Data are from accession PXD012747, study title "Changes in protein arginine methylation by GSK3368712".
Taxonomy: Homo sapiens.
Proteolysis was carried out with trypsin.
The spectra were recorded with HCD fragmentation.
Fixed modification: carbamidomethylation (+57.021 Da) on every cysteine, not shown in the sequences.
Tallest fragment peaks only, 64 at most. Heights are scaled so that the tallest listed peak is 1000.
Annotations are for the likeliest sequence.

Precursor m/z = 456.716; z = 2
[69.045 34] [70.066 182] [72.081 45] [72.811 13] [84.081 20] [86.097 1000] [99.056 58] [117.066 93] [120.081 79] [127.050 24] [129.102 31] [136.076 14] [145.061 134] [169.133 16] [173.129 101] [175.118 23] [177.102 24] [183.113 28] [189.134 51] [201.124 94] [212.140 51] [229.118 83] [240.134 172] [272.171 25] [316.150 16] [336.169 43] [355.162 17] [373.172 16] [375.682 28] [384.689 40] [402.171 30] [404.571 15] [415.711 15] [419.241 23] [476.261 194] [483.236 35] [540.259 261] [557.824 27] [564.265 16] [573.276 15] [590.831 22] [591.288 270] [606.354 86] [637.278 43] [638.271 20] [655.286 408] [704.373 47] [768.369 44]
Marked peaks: 86.097 -> L/I immonium, 655.286 -> y5, 591.288 -> y5-CH4SO, 540.259 -> y4, 476.261 -> y4-CH4SO, 240.134 -> b3-H2O, 145.061 -> b2, 173.129 -> SL-CO internal, 201.124 -> SL internal, 117.066 -> a2, 229.118 -> LD internal, 120.081 -> F immonium, 189.134 -> y1, 704.373 -> y6-CH4SO, 768.369 -> y6, 637.278 -> y5-H2O, 336.169 -> y2, 384.689 -> y6++, 483.236 -> y3, 183.113 -> SL-H2O internal, 375.682 -> y6-H2O++, 272.171 -> y2-CH4SO, 127.050 -> b2-H2O, 419.241 -> y3-CH4SO, 355.162 -> b4-H2O, 316.150 -> SLD internal, 373.172 -> b4
Ranked matches:
- GSLDGFM[+15.9949]R[+14.0157] (confidence 99%)
Chemical formula: C38H61N11O13S | Calculated monoisotopic mass: 911.4171 Da | Explained intensity: 82% | Bonds covered: 6 of 7 | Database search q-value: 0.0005 | Source protein: A-kinase anchor protein 8 (AKAP8, O43823) | Organism: Homo sapiens | Neutral mass: 911.417 Da